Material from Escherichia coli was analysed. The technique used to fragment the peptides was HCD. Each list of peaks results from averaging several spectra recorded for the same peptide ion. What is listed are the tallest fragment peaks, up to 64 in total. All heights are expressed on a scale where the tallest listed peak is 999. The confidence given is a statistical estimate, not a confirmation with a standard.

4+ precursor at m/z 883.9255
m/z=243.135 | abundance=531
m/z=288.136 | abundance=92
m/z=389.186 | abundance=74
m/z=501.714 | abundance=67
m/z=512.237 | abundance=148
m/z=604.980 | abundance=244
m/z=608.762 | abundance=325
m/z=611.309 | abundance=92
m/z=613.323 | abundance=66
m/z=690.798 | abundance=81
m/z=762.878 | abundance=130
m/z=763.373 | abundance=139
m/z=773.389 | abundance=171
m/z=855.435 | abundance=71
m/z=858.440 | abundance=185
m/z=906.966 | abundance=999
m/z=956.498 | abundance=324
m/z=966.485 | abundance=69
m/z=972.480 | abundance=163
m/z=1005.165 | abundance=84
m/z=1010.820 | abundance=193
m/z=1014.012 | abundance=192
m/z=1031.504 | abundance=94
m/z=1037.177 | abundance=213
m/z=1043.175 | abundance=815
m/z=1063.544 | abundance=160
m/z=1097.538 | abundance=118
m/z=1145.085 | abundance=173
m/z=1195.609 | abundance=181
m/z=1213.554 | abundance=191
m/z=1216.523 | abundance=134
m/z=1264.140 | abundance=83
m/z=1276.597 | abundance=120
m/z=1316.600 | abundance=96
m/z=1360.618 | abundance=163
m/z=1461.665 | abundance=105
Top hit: EIYPN[+0.9840]GTETHTYVDVPGLSTMLEGASRPGHFR - probable, 90%
Modifications: deamidation on N5; Chemical formula: C155H234N42O51S; Theoretical neutral mass: 3531.6729 Da; Protein match: Pantothenate synthetase (panC, P31663); Location: 97-128; Species: Escherichia coli; Order not fixed by the main ion series: E1-I2, G6-T9, G17-L18, S19-R27, P28-R32
Marked peaks: 906.966 y17^2+; 1043.175 y29^3+; 243.135 b2; 956.498 y18^2+; 604.980 y17^3+; 1010.820 y28^3+; 1014.012 y19^2+; 858.440 y16^2+; 1195.609 y22^2+; 1145.085 y21^2+; 773.389 y14^2+; 972.480 y27^3+; 1063.544 y20^2+; 1097.538 y30^3+; 1264.140 y23^2+; 613.323 y5